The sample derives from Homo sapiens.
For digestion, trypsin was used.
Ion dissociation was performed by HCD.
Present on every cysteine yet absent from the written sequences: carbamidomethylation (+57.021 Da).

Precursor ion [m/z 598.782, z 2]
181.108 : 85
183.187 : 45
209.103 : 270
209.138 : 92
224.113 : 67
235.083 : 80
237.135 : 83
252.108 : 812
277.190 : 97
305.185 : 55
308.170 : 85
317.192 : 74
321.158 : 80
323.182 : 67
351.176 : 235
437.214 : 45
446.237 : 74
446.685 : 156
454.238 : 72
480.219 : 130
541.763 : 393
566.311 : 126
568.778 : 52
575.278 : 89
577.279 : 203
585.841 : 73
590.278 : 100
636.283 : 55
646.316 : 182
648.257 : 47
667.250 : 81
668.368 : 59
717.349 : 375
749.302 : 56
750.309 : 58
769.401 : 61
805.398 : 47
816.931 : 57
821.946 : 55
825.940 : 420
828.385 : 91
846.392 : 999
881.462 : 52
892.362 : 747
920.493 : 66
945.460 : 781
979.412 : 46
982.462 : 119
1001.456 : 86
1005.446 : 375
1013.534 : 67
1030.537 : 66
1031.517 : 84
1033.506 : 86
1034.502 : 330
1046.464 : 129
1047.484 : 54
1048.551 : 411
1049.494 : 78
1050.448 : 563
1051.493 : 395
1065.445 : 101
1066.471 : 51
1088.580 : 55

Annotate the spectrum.
y3 +AAR at 317.192; y4 +E at 446.237; y5 +E at 575.278; y6 +A at 646.316; y7 +A at 717.349; y8 +E at 846.392; y9 +V at 945.460; y10++ +H at 541.763; b2 +(+43.01)-AH at 252.108; b3 +V at 351.176; b4 +E at 480.219; y8-H2O at 828.385; a2 at 224.113; a3 at 323.182; HV-CO internal at 209.138; HV internal at 237.135; HVEA internal at 437.214

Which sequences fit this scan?
(+43.01)-AHVEAAEEAAR (very likely)

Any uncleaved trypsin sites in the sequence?
The peptide contains none.

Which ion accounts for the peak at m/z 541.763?
m/z 541.763 corresponds to y10++, i.e. the last 10 residues (HVEAAEEAAR), charge 2+.